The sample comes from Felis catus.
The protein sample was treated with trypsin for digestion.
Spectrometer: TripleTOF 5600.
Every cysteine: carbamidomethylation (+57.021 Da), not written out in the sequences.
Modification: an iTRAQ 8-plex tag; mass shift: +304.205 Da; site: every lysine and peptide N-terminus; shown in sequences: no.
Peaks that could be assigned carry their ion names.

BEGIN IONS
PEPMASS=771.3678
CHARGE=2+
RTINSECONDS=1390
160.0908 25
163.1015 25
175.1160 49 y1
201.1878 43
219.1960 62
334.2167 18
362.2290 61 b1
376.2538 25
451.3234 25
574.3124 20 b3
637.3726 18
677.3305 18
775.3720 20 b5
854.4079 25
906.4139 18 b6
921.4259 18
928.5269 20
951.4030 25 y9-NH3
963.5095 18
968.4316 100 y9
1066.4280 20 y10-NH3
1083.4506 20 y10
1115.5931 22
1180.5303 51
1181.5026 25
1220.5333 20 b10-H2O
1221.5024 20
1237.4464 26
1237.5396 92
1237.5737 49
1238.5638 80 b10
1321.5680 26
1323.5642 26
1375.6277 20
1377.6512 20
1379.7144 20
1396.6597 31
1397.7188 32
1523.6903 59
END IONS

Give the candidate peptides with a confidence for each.
1. GPDNSMGFGAER - 99%

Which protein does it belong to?
Cold shock domain containing E1 (CSDE1, A0ABI7YGP8), residues 793 to 804.